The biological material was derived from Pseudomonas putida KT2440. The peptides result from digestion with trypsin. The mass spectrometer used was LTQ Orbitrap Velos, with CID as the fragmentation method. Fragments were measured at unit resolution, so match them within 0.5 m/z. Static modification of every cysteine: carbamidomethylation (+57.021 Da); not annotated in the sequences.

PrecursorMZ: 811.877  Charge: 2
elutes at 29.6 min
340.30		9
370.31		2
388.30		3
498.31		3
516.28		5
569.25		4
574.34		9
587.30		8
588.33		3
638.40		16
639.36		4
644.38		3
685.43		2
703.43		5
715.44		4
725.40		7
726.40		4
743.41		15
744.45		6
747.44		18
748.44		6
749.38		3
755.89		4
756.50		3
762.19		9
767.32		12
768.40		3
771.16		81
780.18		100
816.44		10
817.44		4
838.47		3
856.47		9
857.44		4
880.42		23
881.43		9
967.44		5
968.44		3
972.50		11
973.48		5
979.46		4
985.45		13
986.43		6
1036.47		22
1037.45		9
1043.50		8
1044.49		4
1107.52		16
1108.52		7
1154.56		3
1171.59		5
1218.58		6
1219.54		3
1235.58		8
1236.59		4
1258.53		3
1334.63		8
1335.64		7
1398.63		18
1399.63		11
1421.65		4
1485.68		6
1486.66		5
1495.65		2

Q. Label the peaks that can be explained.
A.
| m/z | ion |
|---|---|
| 638.40 | y6 |
| 767.32 | y7 +E |
| 880.42 | y8 +L |
| 979.46 | y9 +V |
| 1036.47 | y10 +G |
| 1107.52 | y11 +A |
| 1235.58 | y12 +Q |
| 1398.63 | y13 +Y |
| 1485.68 | y14 +S |
| 388.30 | b3 +HSY |
| 516.28 | b4 +Q |
| 587.30 | b5 +A |
| 644.38 | b6 +G |
| 856.47 | b8 +VL |
| 985.45 | b9 +E |
| 1258.53 | b12 +GSE |
| 1218.58 | y12-NH3 |
| 498.31 | b4-H2O |
| 569.25 | b5-H2O |
| 725.40 | b7-H2O |
| 838.47 | b8-H2O |
| 967.44 | b9-H2O |
| 715.44 | a7 |
| 743.41 | b7 or y14(2+) |
| 588.33 | b5 iso1 |
| 639.36 | y6 iso1 |
| 768.40 | y7 iso1 |
| 857.44 | b8 iso1 |
| 881.43 | y8 iso1 |
| 986.43 | b9 iso1 |
| 1037.45 | y10 iso1 |
| 1108.52 | y11 iso1 |
| 1219.54 | y12-NH3 iso1 |
| 1236.59 | y12 iso1 |
| 1399.63 | y13 iso1 |
| 1486.66 | y14 iso1 |

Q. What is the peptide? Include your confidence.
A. HSYQAGVLEGSEM[Oxidation]AK
Est. probability: 99%
Close rivals: none close